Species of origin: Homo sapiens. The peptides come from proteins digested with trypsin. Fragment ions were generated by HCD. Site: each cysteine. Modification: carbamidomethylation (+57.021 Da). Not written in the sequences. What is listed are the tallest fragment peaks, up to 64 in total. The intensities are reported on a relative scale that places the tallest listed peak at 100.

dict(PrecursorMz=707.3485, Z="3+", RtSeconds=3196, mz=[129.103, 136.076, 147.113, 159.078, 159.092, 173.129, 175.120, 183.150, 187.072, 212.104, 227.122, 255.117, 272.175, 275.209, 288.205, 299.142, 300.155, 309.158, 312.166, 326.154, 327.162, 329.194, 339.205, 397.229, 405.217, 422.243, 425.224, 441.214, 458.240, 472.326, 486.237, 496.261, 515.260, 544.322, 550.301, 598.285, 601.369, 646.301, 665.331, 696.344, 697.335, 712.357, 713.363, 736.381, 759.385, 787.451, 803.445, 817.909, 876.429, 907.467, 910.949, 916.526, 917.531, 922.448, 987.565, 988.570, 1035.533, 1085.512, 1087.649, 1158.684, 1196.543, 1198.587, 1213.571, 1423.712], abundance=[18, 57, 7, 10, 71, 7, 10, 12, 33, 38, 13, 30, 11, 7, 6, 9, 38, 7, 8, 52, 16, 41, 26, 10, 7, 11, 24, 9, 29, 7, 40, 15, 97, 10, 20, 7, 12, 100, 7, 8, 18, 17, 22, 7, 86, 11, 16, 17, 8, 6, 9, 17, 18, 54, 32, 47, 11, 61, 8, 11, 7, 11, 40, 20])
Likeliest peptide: GELWPNPLQYYLMGEGPR [99%]
Precursor error: +1.9 ppm | Intensity explained: 71% | Source protein: Testis-specific Y-encoded-like protein 4 (TSPYL4, Q9UJ04) | Measured neutral mass: 2119.024 Da | Order not shown by the fragments: G1-E2, P5-N6, P7-L8
Peak labels:
| m/z | ion |
|---|---|
| 175.120 | y1 |
| 272.175 | y2 |
| 329.194 | y3 |
| 458.240 | y4 |
| 515.260 | y5 |
| 646.301 | y6 |
| 759.385 | y7 |
| 922.448 | y8 |
| 1085.512 | y9 |
| 1213.571 | y10 |
| 1423.712 | y12 |
| 712.357 | y12^2 |
| 817.909 | y14^2 |
| 910.949 | y15^2 |
| 187.072 | b2 |
| 300.155 | b3 |
| 486.237 | b4 |
| 697.335 | b6 |
| 907.467 | b8 |
| 1035.533 | b9 |
| 1198.587 | b10 |
| 312.166 | y3-17 |
| 441.214 | y4-17 |
| 1196.543 | y10-17 |
| 598.285 | y10-18^2 |
| 159.078 | a2 |
| 212.104 | internal PN |
| 309.158 | internal PNP |
| 339.205 | internal PLQ |
| 405.217 | internal LQY |
| 422.243 | internal PNPL |
| 550.301 | internal PNPLQ |
| 665.331 | internal PLQYY |
| 713.363 | internal PNPLQY |
| 136.076 | immonium Y |
| 159.092 | immonium W |